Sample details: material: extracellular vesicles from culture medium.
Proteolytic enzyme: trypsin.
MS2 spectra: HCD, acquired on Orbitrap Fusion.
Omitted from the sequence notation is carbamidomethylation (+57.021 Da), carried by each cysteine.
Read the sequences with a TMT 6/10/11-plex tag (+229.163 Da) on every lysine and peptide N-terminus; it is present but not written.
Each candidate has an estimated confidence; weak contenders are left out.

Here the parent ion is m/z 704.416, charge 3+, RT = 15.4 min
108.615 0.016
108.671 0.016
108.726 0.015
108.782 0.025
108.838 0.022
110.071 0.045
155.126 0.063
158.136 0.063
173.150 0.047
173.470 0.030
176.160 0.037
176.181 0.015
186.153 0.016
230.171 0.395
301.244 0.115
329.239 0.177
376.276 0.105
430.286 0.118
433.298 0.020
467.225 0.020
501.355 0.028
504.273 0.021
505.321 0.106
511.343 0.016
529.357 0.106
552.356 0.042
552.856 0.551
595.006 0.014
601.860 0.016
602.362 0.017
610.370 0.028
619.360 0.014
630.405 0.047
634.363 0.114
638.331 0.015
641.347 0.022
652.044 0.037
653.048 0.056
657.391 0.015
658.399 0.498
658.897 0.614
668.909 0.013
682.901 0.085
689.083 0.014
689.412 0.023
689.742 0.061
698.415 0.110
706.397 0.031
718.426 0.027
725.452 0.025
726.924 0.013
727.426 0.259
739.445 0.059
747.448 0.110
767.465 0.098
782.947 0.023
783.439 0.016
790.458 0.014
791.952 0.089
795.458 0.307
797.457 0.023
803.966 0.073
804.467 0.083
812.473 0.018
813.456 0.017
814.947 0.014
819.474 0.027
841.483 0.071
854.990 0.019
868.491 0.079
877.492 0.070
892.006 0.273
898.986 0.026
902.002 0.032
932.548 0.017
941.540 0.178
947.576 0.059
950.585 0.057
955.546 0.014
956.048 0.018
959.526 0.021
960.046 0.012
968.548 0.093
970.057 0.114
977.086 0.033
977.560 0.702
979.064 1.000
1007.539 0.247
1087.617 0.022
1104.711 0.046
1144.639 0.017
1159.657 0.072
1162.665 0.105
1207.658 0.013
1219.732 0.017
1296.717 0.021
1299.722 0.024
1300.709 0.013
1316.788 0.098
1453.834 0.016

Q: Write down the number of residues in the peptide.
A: The peptide has 12 residues.

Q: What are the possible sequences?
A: {"VTVEHPDKLEEK": "99%"}

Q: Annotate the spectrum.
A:
mz,ion
110.071,imm. H
230.171,intact tag
301.244,a1
329.239,b1
376.276,y1
430.286,b2
467.225,internal-TVEH
504.273,b7²⁺
505.321,y2
511.343,b3-H2O
529.357,b3
552.856,y5²⁺
595.006,y11³⁺
601.860,y6-NH3²⁺
602.362,y6-NH3²⁺ 13C
610.370,y6²⁺
630.405,a4
634.363,y3
658.399,b4
658.897,y7²⁺
682.901,b8²⁺
698.415,prec-H2O³⁺
718.426,y8-H2O²⁺
727.426,y8²⁺
739.445,b9²⁺
747.448,y4
767.465,a5
782.947,y9-H2O²⁺
783.439,y9-NH3²⁺
791.952,y9²⁺
795.458,b5
803.966,b10²⁺
804.467,b10²⁺ 13C
812.473,internal-PDKLE
841.483,y10²⁺
868.491,b11²⁺
892.006,y11²⁺
1007.539,b7
1104.711,y5
1219.732,y6
1316.788,y7
1453.834,y8